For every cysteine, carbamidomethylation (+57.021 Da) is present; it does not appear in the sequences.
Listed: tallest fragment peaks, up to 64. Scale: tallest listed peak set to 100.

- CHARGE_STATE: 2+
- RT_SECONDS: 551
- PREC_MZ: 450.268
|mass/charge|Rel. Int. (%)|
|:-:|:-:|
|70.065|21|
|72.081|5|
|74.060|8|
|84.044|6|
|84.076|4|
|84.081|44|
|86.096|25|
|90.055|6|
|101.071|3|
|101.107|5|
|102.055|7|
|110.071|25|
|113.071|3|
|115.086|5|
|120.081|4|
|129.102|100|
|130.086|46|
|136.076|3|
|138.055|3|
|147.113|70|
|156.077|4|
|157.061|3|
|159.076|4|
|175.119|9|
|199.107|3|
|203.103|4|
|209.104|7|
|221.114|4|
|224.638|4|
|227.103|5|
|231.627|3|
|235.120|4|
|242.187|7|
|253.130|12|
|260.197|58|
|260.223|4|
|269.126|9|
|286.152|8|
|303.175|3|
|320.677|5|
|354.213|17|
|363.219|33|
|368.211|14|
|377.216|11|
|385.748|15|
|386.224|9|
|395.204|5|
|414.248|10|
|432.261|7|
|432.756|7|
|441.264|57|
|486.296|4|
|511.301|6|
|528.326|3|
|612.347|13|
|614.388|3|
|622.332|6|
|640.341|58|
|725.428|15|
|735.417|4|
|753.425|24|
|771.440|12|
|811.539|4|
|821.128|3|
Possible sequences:
1. ERKPELK	high
Mods: none
Backbone bonds with an ion: 6 of 6
Protein match: Cysteine synthase, chloroplastic/chromoplastic (OASB, P47999)
Order taken from the database: none
Peaks accounted for: 147.11: y1; 260.20: y2; 486.30: y4; 614.39: y5; 385.75: y6++; 286.15: b2; 414.25: b3; 511.30: b4; 640.34: b5; 320.68: b5++; 753.43: b6; 377.22: b6++; 129.10: y1-H2O; 130.09: y1-NH3; 242.19: y2-H2O; 269.13: b2-NH3; 622.33: b5-H2O; 735.42: b6-H2O; 368.21: b6-H2O++; 102.06: a1; 612.35: a5; 725.43: a6; 441.26: precursor-H2O++; 199.11: internal-PE-CO; 227.10: internal-PE; 70.07: imm. P; 84.04: imm. E-H2O; 84.08: imm. K-NH3; 86.10: imm. L/I; 101.11: imm. K

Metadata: Recorded for this sample: organism: Arabidopsis thaliana; strain: Columbia; material: leaf apoplastic fluid; genotype: wild type; extract: Lys-C/trypsin digest. The sample was digested using trypsin. Fragmentation: HCD; instrument: Q Exactive.